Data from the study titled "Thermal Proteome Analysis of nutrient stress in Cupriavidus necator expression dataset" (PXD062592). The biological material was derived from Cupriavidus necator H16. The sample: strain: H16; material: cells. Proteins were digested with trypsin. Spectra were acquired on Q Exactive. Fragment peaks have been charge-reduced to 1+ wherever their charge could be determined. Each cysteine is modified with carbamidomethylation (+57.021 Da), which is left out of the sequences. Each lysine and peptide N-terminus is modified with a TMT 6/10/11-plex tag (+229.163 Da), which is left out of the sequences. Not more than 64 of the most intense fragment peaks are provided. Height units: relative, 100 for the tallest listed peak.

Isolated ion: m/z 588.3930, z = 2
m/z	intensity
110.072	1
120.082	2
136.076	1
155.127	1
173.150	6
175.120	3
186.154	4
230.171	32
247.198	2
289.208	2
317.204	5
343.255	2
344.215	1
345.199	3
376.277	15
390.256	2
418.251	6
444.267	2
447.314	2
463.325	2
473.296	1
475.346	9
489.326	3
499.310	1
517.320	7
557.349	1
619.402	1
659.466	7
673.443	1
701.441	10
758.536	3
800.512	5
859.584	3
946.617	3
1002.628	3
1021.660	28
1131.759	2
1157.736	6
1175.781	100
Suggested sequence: STVAIVK - 0.98
Modified residues: only the fixed ones | Molecular formula: C48[13C]8H100N10[15N]2O14 | Monoisotopic mass: 1174.7691 Da | Share of listed intensity explained: 74% | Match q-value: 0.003 | Stretches of unproven order: A4-I5
Assignments:
intact tag	230.171
a1+	289.208
b1+	317.204
y1+	376.277
a2+	390.256
b2+	418.251
y2+	475.346
a3+	489.326
b3-H2O+	499.310
b3+	517.320
y4+	659.466
a5+	673.443
b5+	701.441
y5+	758.536
b6+	800.512
y6+	859.584
precursor+	1175.781